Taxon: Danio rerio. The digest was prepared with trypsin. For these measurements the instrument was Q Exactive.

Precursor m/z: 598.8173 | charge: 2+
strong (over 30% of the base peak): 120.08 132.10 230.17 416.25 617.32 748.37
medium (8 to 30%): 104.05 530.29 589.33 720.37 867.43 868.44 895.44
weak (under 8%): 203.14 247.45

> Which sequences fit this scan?
[+229.1629]-WNSMFVAL, 0.99

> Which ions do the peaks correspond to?
104.05 (imm M); 120.08 (imm F); 132.10 (y1); 203.14 (y2); 230.17 (tag ion); 416.25 (b1); 530.29 (b2); 589.33 (a3); 617.32 (b3); 720.37 (a4); 748.37 (b4); 867.43 (a5); 868.44 (a5 M+1); 895.44 (b5)

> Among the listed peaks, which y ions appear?
y1 and y2.

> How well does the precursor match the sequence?
With a calculated m/z of 598.8204, the error comes to -5.2 ppm.

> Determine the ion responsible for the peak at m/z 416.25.
That's b1 at m/z 416.25, in other words the first residue (W), charge 1+.